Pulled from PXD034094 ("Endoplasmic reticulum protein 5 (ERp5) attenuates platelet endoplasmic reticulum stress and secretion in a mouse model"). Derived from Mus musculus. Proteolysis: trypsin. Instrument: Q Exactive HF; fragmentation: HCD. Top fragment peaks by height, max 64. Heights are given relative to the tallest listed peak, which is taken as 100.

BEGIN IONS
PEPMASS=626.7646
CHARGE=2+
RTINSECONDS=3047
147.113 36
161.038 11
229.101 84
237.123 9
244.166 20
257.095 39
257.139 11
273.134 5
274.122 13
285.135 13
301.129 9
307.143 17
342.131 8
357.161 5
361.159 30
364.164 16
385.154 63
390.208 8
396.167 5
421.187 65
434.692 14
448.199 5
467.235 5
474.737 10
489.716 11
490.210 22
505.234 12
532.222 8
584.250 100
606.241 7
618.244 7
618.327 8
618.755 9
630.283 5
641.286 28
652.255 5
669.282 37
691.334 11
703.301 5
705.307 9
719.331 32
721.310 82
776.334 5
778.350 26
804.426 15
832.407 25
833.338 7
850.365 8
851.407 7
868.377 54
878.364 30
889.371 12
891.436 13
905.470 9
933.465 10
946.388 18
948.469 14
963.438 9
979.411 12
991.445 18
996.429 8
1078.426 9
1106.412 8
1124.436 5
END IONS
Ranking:
1. C(cam)IQ(-nh3)FHYGGC(cam)K (confidence 75%)
Precursor neutral mass: 1251.515 Da
Fragment annotation: y1 = 147.113 | y2 = 307.143 | y3 = 364.164 | y4 = 421.187 | y5 = 584.250 | y6 = 721.310 | y6²⁺ = 361.159 | y7 = 868.377 | y7²⁺ = 434.692 | y8 = 979.411 | y8²⁺ = 490.210 | b2 = 274.122 | b3 = 385.154 | b4 = 532.222 | b5 = 669.282 | b7 = 889.371 | b8 = 946.388 | b9 = 1106.412 | b5-NH3 = 652.255 | a3 = 357.161 | a5 = 641.286 | a9 = 1078.426 | int(FH-CO) = 257.139 | int(HY-CO) = 273.134 | int(FH) = 285.135 | int(HY) = 301.129 | int(Q(-nh3)FH) = 396.167 | int(FHY) = 448.199